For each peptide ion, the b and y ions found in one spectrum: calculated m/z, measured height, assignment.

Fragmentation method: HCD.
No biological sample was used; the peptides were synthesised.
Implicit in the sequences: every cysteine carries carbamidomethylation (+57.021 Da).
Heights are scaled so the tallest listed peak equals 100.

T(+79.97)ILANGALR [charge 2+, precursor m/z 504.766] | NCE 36
175.12	23	y1
288.20	5	y2
295.11	5	b2
359.24	3	y3
408.19	2	b3
416.26	55	y4
530.30	39	y5
601.34	98	y6
714.43	100	y7
827.51	28	y8

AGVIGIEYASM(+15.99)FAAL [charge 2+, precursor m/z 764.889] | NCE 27
129.07	2	b2
132.10	46	y1
203.14	100	y2
228.13	70	b3
274.18	8	y3
341.22	38	b4
398.24	52	b5
421.24	11	y4
511.32	73	b6
568.28	5	y5
640.37	33	b7
655.31	10	y6
726.35	6	y7
803.43	23	b8
874.47	30	b9
889.41	7	y8
961.50	15	b10
1018.46	8	y9
1108.53	81	b11
1188.56	7	y11
1255.60	31	b12
1301.64	4	y12
1326.64	25	b13
1397.68	9	b14

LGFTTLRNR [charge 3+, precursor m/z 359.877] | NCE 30
171.11	3	b2
175.12	5	y1
279.68	1	y4++
289.16	2	y2
330.20	3	y5++
380.72	9	y6++
445.26	2	y3
454.26	21	y7++
482.77	100	y8++
760.44	1	y6

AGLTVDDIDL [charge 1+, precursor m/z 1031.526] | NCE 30
242.15	48	b3
247.13	13	y2
343.20	100	b4
360.21	5	y3
442.27	33	b5
557.29	33	b6
672.32	67	b7
689.34	5	y6
785.40	15	b8
900.43	13	b9

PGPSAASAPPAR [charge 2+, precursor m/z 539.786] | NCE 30
155.08	24	b2
175.12	8	y1
252.13	4	b3
339.17	11	b4
343.21	4	y3
410.20	18	b5
440.26	77	y4
462.75	100	y10++
481.24	16	b6
491.26	20	y11++
511.30	28	y5
568.27	5	b7
598.33	78	y6
639.31	11	b8
669.37	93	y7
740.40	44	y8
827.44	34	y9
904.45	3	b11
924.49	18	y10
981.51	42	y11

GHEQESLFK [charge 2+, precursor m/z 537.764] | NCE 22
147.11	21	y1
195.09	100	b2
294.18	20	y2
324.13	30	b3
407.27	3	y3
452.19	8	b4
494.30	15	y4
509.25	24	y8++
581.23	12	b5
623.34	11	y5
668.26	5	b6
751.40	29	y6
781.35	17	b7
880.44	98	y7
928.42	20	b8

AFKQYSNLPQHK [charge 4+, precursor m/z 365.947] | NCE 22
147.11	6	y1
219.11	7	b2
238.14	1	b4++
246.14	4	y6+++
255.15	18	y4++
284.17	12	y2
311.69	5	y5++
329.51	2	y8+++
347.21	1	b3
368.71	6	y6++
412.23	22	y3
414.89	38	y10+++
420.21	4	b7++
463.91	78	y11+++
475.27	5	b4
493.76	11	y8++
509.28	100	y4
557.79	14	y9++
621.83	6	y10++
622.37	5	y5
638.33	3	b5
736.41	4	y6
823.44	2	y7
839.40	2	b7